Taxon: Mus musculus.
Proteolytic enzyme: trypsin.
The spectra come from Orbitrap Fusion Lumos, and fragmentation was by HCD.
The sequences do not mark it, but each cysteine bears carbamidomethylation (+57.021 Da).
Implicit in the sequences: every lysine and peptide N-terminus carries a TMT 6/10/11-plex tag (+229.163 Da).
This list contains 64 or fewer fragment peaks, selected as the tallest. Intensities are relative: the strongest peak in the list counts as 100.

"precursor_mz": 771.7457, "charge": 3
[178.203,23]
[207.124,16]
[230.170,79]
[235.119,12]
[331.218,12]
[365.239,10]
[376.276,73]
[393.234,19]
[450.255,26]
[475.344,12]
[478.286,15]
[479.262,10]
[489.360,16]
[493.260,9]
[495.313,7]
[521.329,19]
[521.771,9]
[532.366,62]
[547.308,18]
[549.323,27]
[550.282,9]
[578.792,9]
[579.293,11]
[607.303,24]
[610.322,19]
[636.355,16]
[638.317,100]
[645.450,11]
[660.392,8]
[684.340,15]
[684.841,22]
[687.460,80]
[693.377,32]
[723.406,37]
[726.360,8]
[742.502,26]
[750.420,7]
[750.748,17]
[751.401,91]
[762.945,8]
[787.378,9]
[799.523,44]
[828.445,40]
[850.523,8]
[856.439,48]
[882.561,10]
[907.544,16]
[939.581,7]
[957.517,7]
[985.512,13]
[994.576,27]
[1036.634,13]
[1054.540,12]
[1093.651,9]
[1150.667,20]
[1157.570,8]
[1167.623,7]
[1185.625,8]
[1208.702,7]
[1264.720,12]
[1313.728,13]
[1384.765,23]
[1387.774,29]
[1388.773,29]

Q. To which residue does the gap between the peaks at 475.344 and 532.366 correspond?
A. The match is glycine (G): gap 57.022, residue mass 57.021.

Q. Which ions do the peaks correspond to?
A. 376.276: y1 +K, 475.344: y2 +V, 532.366: y3 +G, 645.450: y4 +I, 742.502: y5 +P, 799.523: y6 +G, 636.355: y12²⁺, 331.218: b1 +T, 478.286: b2 +F, 638.317: b3 +C, 751.401: b4 +I, 985.512: b6 +PH, 493.260: b6²⁺, 521.771: b7²⁺ +G, 550.282: b8²⁺ +G, 578.792: b9²⁺ +G, 607.303: b10²⁺ +G, 684.340: b12²⁺ +PG, 882.561: y7-CH4SO, 939.581: y8-CH4SO, 1036.634: y9-CH4SO, 1264.720: y13-CH4SO, 610.322: a3, 723.406: a4, 957.517: a6, 230.170: whole tag, 579.293: b9²⁺ isotope, 684.841: b12²⁺ isotope

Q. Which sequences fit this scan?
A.
- TFCIPHGGGGPGM(ox)GPIGVK: confident
Probably mixed in: YGVSGYPTLK/2 at m/z 771.95, with 450.255: b2, 489.360: y2, 549.323: b3, 687.460: y4, 693.377: b5, 850.523: y5, 856.439: b6, 907.544: y6, 994.576: y7, 1054.540: b8, 1093.651: y8, 1150.667: y9, 1167.623: b9